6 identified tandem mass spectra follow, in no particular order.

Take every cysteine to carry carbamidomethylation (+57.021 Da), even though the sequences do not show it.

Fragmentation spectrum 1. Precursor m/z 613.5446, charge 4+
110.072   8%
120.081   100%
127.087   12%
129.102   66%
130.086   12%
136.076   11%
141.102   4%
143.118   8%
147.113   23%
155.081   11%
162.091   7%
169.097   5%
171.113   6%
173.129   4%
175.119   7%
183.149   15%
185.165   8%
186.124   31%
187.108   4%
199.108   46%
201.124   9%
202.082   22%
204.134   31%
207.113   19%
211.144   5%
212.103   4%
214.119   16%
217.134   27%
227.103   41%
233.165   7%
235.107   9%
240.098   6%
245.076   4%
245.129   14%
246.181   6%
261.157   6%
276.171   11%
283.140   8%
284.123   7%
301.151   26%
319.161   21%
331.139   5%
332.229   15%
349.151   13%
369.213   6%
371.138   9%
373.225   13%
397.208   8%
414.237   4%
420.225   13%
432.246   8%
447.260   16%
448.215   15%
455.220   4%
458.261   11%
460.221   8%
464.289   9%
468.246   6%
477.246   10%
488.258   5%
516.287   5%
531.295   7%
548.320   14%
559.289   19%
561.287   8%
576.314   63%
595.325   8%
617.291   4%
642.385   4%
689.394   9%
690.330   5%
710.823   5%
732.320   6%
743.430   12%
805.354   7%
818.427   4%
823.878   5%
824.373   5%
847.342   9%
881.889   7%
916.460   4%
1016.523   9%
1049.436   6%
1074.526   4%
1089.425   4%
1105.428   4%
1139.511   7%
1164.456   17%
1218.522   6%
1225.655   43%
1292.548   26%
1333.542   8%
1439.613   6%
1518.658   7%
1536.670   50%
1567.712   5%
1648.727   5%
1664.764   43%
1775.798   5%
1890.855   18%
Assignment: KFSNVIPEPFKDEDDEEIDGK - 99%
Explained peaks: 147.11 [y1], 204.13 [y2], 319.16 [y3], 432.25 [y4], 561.29 [y5], 690.33 [y6], 805.35 [y7], 1049.44 [y9], 1164.46 [y10], 1292.55 [y11], 1439.61 [y12], 1536.67 [y13], 881.89 [y15^2], 276.17 [b2], 477.25 [b4], 576.31 [b5], 689.39 [b6], 468.25 [b12^3], 129.10 [y1-H2O], 130.09 [y1-NH3], 186.12 [y2-H2O], 187.11 [y2-NH3], 301.15 [y3-H2O], 414.24 [y4-H2O], 1518.66 [y13-H2O], 460.22 [b4-NH3], 559.29 [b5-NH3], 548.32 [a5], 331.14 [internal FSN-H2O], 349.15 [internal FSN], 373.23 [internal PFK], 617.29 [internal PFKDE], 732.32 [internal PFKDED], 120.08 [imm(F)]

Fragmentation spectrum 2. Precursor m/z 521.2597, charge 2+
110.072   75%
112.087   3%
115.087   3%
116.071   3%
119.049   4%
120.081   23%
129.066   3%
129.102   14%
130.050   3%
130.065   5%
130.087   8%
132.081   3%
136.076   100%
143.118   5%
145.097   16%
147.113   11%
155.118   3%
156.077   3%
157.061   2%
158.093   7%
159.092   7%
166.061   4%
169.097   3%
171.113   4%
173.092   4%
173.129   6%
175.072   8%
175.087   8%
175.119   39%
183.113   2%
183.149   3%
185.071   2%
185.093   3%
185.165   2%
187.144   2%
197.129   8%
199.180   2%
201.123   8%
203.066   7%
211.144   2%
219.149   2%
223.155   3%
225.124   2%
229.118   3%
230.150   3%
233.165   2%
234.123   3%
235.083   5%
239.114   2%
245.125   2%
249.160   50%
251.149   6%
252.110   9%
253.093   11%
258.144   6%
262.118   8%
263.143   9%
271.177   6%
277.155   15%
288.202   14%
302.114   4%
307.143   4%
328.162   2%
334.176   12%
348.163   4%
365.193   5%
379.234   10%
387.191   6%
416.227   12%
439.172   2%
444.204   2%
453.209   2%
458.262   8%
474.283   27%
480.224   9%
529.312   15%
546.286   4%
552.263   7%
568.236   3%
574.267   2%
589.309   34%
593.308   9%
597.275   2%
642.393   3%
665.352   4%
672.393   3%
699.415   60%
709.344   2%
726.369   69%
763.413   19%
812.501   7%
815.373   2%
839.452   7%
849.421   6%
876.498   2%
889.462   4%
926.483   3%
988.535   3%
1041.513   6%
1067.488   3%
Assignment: DSLHDWLR - 99%
Explained peaks: 175.12 [y1], 288.20 [y2], 474.28 [y3], 589.31 [y4], 726.37 [y5], 839.45 [y6], 926.48 [y7], 203.07 [b2], 453.21 [b4], 568.24 [b5], 158.09 [y1-NH3], 271.18 [y2-NH3], 709.34 [y5-NH3], 175.07 [a2], 1041.51 [p], 439.17 [internal HDW], 110.07 [imm(H)], 112.09 [imm(R-NH3)], 159.09 [imm(W)]

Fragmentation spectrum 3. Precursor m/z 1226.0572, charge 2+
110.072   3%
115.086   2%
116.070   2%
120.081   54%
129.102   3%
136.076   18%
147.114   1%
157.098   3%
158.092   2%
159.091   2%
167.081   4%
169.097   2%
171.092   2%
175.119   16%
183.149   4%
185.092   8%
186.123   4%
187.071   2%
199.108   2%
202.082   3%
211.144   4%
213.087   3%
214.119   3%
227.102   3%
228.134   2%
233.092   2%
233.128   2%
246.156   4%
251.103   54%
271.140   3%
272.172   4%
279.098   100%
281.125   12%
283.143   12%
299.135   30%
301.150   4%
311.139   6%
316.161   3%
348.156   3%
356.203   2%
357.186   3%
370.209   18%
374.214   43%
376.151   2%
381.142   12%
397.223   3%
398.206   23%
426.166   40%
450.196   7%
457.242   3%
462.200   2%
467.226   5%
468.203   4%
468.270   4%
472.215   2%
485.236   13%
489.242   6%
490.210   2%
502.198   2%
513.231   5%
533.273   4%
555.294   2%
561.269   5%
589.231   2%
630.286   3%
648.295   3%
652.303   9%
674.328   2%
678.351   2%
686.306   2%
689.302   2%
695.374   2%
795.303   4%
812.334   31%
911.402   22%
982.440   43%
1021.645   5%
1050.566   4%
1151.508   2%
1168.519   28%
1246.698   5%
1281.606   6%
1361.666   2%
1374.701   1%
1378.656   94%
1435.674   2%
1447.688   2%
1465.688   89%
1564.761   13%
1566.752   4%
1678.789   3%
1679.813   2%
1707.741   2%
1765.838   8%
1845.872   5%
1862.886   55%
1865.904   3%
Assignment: DYFYPSNVSPLWAVCYDQAR - 99%
Explained peaks: 175.12 [y1], 246.16 [y2], 374.21 [y3], 489.24 [y4], 652.30 [y5], 812.33 [y6], 911.40 [y7], 982.44 [y8], 1168.52 [y9], 1281.61 [y10], 1378.66 [y11], 1465.69 [y12], 1564.76 [y13], 1678.79 [y14], 1765.84 [y15], 1862.89 [y16], 279.10 [b2], 426.17 [b3], 589.23 [b4], 158.09 [y1-NH3], 356.20 [y3-H2O], 357.19 [y3-NH3], 472.22 [y4-NH3], 795.30 [y6-NH3], 1447.69 [y12-H2O], 1845.87 [y16-NH3], 251.10 [a2], 157.10 [internal PS-CO], 167.08 [internal PS-H2O], 183.15 [internal PL-CO], 185.09 [internal PS], 186.12 [internal NV-CO], 202.08 [internal SN], 211.14 [internal PL], 214.12 [internal NV], 281.13 [internal PSN-H2O], 283.14 [internal YF-CO], 299.14 [internal PSN], 301.15 [internal SNV], 311.14 [internal YF], 348.16 [internal YPS], 397.22 [internal PLW], 398.21 [internal PSNV], 462.20 [internal YPSN], 485.24 [internal PSNVS], 120.08 [imm(F)], 136.08 [imm(Y)], 159.09 [imm(W)]

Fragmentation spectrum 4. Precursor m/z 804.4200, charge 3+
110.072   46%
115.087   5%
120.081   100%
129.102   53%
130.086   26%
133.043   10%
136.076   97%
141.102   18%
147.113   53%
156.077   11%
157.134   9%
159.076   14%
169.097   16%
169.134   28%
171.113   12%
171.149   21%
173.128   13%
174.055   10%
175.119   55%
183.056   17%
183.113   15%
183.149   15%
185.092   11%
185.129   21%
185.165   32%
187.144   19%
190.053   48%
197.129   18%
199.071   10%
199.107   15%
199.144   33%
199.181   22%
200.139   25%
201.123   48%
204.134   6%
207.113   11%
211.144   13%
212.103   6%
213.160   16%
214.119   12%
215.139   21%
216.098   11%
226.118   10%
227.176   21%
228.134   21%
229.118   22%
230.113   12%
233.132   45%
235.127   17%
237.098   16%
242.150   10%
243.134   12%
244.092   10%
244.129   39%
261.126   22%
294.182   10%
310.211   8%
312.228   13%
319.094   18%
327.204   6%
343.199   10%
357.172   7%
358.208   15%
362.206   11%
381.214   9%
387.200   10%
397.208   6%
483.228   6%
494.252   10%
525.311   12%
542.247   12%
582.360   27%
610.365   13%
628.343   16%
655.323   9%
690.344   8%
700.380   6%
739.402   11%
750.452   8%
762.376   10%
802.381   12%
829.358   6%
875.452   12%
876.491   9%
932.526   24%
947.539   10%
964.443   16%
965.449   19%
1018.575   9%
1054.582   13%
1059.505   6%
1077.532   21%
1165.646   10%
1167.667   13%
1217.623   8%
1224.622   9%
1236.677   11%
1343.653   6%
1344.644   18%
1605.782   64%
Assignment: SGVVNIEM[+15.9949]ESLAFAALTHHAGIK - 90%
Explained peaks: 147.11 [y1], 525.31 [y5], 876.49 [y8], 947.54 [y9], 1018.58 [y10], 1165.65 [y11], 1236.68 [y12], 244.13 [b3], 343.20 [b4], 129.10 [y1-H2O], 130.09 [y1-NH3], 226.12 [b3-H2O], 110.07 [imm(H)], 120.08 [imm(F)]

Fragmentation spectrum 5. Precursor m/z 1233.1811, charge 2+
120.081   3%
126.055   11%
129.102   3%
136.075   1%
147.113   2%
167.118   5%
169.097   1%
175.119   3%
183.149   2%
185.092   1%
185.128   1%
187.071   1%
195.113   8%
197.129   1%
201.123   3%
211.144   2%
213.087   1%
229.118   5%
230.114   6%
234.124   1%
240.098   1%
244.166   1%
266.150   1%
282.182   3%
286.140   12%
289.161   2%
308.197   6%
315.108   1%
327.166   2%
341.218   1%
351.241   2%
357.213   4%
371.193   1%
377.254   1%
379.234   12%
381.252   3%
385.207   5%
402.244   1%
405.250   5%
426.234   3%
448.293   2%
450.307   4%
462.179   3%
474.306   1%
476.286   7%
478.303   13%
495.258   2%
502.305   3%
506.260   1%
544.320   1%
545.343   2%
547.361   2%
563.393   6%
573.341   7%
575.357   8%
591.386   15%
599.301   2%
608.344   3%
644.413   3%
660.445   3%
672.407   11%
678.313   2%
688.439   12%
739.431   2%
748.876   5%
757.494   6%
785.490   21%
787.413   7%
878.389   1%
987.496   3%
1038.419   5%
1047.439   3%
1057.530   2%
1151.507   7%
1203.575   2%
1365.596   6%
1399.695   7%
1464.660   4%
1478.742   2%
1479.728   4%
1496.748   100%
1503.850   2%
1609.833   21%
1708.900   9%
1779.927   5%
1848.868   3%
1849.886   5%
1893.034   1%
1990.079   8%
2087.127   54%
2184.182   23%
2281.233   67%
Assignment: LAPPPPLAVLPPVSEAEGWAALGGR - 99%
Explained peaks: 175.12 [y1], 289.16 [y3], 402.24 [y4], 544.32 [y6], 787.41 [y8], 987.50 [y10], 1203.58 [y12], 1399.70 [y14], 1496.75 [y15], 748.88 [y15^2], 1609.83 [y16], 1708.90 [y17], 1779.93 [y18], 1893.03 [y19], 1990.08 [y20], 2087.13 [y21], 2184.18 [y22], 2281.23 [y23], 185.13 [b2], 282.18 [b3], 379.23 [b4], 476.29 [b5], 573.34 [b6], 1478.74 [y15-H2O], 1479.73 [y15-NH3], 167.12 [b2-H2O], 351.24 [a4], 448.29 [a5], 545.34 [a6], 169.10 [internal AP], 183.15 [internal PL-CO], 187.07 [internal EG], 195.11 [internal PP], 197.13 [internal PV], 211.14 [internal PL], 266.15 [internal APP], 308.20 [internal PPL], 381.25 [internal PLAV], 405.25 [internal PPPL], 478.30 [internal PPLAV], 502.31 [internal PPPPL], 575.36 [internal PPPLAV], 591.39 [internal PPLAVL]

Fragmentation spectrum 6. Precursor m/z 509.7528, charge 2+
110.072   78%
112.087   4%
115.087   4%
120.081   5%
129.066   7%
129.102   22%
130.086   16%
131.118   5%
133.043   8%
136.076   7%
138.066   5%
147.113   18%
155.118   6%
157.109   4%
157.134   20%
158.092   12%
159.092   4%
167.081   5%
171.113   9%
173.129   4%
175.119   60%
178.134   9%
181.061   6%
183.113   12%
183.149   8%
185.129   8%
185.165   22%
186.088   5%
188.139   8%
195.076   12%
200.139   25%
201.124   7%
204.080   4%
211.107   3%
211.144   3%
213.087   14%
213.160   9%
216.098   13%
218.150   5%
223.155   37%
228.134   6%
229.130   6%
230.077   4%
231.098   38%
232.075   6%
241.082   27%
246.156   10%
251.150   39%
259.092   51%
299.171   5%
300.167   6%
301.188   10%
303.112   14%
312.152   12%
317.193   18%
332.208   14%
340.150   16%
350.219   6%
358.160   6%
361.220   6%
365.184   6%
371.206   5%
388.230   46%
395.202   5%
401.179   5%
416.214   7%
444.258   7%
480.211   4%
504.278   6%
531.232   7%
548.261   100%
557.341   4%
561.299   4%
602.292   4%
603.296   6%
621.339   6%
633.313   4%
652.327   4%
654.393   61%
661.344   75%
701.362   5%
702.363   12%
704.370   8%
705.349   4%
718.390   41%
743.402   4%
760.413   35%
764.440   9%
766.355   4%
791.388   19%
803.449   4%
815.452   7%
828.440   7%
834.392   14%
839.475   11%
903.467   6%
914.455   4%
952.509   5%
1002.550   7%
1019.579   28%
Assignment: EEVLCAAAR - 99%
Explained peaks: 175.12 [y1], 246.16 [y2], 317.19 [y3], 388.23 [y4], 548.26 [y5], 661.34 [y6], 760.41 [y7], 259.09 [b2], 358.16 [b3], 157.11 [y1-H2O], 158.09 [y1-NH3], 229.13 [y2-NH3], 300.17 [y3-NH3], 371.21 [y4-NH3], 531.23 [y5-NH3], 241.08 [b2-H2O], 340.15 [b3-H2O], 231.10 [a2], 303.11 [internal CAA], 112.09 [imm(R-NH3)], 133.04 [imm(C(cam))]

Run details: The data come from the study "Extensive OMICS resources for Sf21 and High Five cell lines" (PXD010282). Organisms in this study: Spodoptera frugiperda and Trichoplusia ni. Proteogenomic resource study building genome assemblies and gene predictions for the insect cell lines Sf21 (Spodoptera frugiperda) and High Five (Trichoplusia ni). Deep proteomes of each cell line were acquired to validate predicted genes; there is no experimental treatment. Proteolytic enzyme: trypsin. Where isotope peaks gave a fragment's charge, it was converted to its singly charged m/z.